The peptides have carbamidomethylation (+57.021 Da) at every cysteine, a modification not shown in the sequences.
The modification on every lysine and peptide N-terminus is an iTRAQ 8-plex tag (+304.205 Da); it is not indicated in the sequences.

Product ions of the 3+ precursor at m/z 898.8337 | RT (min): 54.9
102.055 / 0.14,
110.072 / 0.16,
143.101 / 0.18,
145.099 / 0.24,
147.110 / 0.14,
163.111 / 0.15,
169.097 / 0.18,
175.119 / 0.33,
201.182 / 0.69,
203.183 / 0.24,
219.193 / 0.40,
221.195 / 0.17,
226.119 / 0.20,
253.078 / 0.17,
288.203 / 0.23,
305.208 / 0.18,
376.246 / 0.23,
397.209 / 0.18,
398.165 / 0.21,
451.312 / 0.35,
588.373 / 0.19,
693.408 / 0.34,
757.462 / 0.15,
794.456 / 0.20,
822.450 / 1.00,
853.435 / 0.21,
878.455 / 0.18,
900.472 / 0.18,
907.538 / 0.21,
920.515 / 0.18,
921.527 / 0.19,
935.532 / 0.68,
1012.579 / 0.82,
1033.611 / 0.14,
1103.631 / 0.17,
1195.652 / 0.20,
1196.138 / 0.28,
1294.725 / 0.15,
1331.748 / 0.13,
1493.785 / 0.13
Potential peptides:
1) GGTFADKDNFLYLVQELR | 0.90
Chemical formula: C109[13C]14H192N30[15N]2O35
Mass error: +5.7 ppm
Intensity explained: 28%
Observed mass: 2693.479 Da
Order taken from the database: G1-D6, K7-D8, N9-F10, L13-E16
Ion assignments:
102.055 / 0.14 (immonium E),
110.072 / 0.16 (none),
143.101 / 0.18 (none),
145.099 / 0.24 (none),
147.110 / 0.14 (none),
163.111 / 0.15 (none),
169.097 / 0.18 (none),
175.119 / 0.33 (y1),
201.182 / 0.69 (none),
203.183 / 0.24 (none),
219.193 / 0.40 (none),
221.195 / 0.17 (none),
226.119 / 0.20 (none),
253.078 / 0.17 (none),
288.203 / 0.23 (y2),
305.208 / 0.18 (none),
376.246 / 0.23 (none),
397.209 / 0.18 (none),
398.165 / 0.21 (none),
451.312 / 0.35 (none),
588.373 / 0.19 (none),
693.408 / 0.34 (none),
757.462 / 0.15 (y6),
794.456 / 0.20 (none),
822.450 / 1.00 (b10-H2O++),
853.435 / 0.21 (b6),
878.455 / 0.18 (none),
900.472 / 0.18 (none),
907.538 / 0.21 (none),
920.515 / 0.18 (y7),
921.527 / 0.19 (y12++),
935.532 / 0.68 (none),
1012.579 / 0.82 (none),
1033.611 / 0.14 (y8),
1103.631 / 0.17 (none),
1195.652 / 0.20 (b16-NH3++),
1196.138 / 0.28 (none),
1294.725 / 0.15 (y10),
1331.748 / 0.13 (none),
1493.785 / 0.13 (none)

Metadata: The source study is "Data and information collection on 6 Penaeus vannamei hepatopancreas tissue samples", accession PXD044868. Sample organism: Penaeus vannamei. Conditions of this sample: material: hepatopancreas; treatment: white spot syndrome virus infection; time: 12 h post infection. Protease for the digest: trypsin. MS used: Q Exactive HF.